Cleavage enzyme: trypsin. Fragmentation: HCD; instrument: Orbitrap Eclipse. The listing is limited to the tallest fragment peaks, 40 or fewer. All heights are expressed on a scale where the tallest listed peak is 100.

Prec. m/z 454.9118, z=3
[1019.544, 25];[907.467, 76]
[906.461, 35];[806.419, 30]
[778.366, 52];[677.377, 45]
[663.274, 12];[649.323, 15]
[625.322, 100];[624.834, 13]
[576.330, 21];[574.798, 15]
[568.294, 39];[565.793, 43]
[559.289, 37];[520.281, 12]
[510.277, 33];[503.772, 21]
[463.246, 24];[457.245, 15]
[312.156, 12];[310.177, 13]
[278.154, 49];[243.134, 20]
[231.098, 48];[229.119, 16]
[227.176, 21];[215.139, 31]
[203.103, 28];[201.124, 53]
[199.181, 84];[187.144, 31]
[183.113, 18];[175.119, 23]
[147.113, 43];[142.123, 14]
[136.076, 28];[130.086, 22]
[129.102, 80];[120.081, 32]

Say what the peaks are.
147.11 y1 +K | 278.15 y2 +M | 520.28 y4 +IE | 649.32 y5 +E | 778.37 y6 +E | 906.46 y7 +K | 1019.54 y8 +L | 510.28 y8^2 | 574.80 y9^2 +E | 625.32 y10^2 +T | 215.14 b2 +IT | 129.10 y1-H2O | 130.09 y1-NH3 | 565.79 y9-H2O^2 | 187.14 a2

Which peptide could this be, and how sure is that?
ITELKEEIEMK (0.99)
Looks chimeric with: LIEVTETIC[Carbamidomethyl]KR/3 at m/z 454.59, with 175.12 y1 | 227.18 b2 | 463.25 y3 | 576.33 y4 | 677.38 y5 | 806.42 y6 | 907.47 y7